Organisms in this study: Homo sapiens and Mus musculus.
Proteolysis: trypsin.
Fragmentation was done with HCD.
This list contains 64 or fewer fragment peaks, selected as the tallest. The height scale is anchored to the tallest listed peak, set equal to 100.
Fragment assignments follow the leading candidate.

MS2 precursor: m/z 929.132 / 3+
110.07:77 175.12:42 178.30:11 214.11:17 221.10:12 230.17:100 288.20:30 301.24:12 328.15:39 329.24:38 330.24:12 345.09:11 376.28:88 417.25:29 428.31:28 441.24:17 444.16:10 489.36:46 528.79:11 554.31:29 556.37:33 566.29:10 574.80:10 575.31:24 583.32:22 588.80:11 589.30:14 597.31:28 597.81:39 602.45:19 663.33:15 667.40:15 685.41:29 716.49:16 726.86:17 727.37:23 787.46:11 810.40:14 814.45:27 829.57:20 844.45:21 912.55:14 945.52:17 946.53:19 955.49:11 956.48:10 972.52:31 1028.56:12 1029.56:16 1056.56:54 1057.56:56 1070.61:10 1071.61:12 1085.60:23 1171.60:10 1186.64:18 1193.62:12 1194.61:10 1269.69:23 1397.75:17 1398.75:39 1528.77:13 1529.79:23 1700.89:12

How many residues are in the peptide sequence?
21 residues.

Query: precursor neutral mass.
2784.374 Da, from (m/z − 1.00728) × 3.

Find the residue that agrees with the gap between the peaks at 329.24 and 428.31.
The two peaks differ by 99.07; this matches valine (V), residue mass 99.07.

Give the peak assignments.
y1 +R at 175.12; y2 +L at 288.20; y3 +E at 417.25; y7 at 844.45; y8 +Q at 972.52; y9 +I at 1085.60; y10 +T at 1186.64; b1 +(tmt)-V at 329.24; b2 +V at 428.31; b3 +Q at 556.37; b4 +E at 685.41; b5 +E at 814.45; b7 +NQ at 1056.56; b8 +H at 1193.62; b8++ at 597.31; b10++ +MQ at 726.86; y8-NH3 at 955.49; y11-CH4SO at 1269.69; y12-CH4SO at 1397.75; b4-H2O at 667.40; b8-NH3++ at 588.80; a1 at 301.24; a7 at 1028.56; imm(H) at 110.07; cleaved tag at 230.17; b8-NH3++ isotope at 589.30; b8++ isotope at 597.81; b7 isotope at 1057.56

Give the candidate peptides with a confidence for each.
(tmt)-VVQEENQHMQM(ox)TIQALQDELR (95%); (tmt)-VVQEENQHM(ox)QMTIQALQDELR (5%)
The peaks do not settle the modification site.

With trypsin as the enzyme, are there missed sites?
No missed cleavages.